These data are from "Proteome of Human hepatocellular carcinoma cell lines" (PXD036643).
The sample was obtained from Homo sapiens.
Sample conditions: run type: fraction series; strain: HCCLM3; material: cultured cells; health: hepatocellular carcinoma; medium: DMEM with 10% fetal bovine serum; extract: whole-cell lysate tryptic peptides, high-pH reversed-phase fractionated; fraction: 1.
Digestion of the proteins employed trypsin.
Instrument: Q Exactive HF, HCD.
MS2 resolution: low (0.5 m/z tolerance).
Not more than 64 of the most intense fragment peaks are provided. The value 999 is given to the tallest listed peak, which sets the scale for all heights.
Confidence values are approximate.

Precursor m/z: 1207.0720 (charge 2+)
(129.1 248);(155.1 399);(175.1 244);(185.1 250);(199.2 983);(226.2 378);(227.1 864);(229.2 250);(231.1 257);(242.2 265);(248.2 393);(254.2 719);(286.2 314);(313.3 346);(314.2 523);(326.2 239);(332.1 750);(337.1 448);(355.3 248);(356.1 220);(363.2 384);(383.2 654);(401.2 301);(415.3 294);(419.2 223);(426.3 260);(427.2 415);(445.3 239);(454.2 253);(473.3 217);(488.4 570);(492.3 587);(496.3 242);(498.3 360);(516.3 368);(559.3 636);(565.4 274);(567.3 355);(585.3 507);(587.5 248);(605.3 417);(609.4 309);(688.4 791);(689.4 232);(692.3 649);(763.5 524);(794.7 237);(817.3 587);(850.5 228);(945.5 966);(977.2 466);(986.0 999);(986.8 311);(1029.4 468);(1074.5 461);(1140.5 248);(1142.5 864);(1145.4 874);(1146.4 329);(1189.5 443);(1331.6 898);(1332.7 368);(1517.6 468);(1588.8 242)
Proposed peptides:
#1 LLESPGVEAGEGEAEKEEAGAQGR 99%
Modified residues: none
Formula: C99H161N29O41
Precursor error: -4.6 ppm
Explained intensity: 43%
Backbone bonds with an ion: 14 of 23
Protein: Phostensin (PPP1R18, Q6NYC8)
Organism: Homo sapiens
Annotation:
| m/z | ion |
|---|---|
| 986.0 | y20(2+) |
| 199.2 | a2 |
| 945.5 | y9 |
| 1331.6 | y13 |
| 1145.4 | y11 |
| 227.1 | b2 |
| 688.4 | y7 |
| 559.3 | y6 |
| 817.3 | y8 |
| 488.4 | y5 |
| 1029.4 | y21(2+) |
| 1517.6 | y15 |
| 1074.5 | y10 |
| 1332.7 | y13 iso1 |
| 1146.4 | y11 iso1 |
| 415.3 | a4 |
| 426.3 | b4-17 |
| 175.1 | y1 |
| 1588.8 | y16 |
| 794.7 | y16(2+) |
| 689.4 | y7 iso1 |
| 850.5 | y17-18(2+) |